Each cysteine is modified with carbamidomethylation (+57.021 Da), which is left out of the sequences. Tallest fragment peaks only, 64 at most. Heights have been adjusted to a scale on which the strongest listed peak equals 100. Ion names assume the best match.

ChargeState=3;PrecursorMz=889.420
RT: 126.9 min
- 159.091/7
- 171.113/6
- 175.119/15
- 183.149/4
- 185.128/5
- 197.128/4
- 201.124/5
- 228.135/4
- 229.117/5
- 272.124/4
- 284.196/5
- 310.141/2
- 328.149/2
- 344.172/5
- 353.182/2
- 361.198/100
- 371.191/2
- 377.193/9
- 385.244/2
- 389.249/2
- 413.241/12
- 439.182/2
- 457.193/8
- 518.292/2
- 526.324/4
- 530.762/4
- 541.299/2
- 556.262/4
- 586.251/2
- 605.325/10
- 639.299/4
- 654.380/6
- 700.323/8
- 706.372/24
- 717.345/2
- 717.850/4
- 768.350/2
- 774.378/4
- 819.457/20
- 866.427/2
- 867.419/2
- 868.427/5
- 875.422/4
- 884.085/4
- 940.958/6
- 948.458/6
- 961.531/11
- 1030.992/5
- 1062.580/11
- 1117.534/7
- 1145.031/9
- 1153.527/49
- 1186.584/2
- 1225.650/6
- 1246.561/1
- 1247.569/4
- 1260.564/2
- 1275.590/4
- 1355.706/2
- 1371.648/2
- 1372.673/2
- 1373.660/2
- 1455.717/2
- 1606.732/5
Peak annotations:
* 175.12 = y1
* 361.20 = y2
* 530.76 = y8^2
* 171.11 = b2
* 228.14 = b3
* 1606.73 = b14
* 1153.53 = b20^2
* 1246.56 = b21^2
* 344.17 = y2-17
* 201.12 = internal LS
* 284.20 = internal IGL
* 159.09 = imm. W
Putative peptide: IGGFNNYFWIGLSDRELEGDWR with a sodium ion in place of a proton (+21.982 Da) (unlocalised)
Chance of being right: 0.40
Observed mass: 2665.238 Da

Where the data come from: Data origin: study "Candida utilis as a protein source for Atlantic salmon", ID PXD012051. Sampled organism(s): Salmo salar. Sample conditions: material: blood plasma. Peptides were produced with trypsin as the protease. The instrument used was Q Exactive.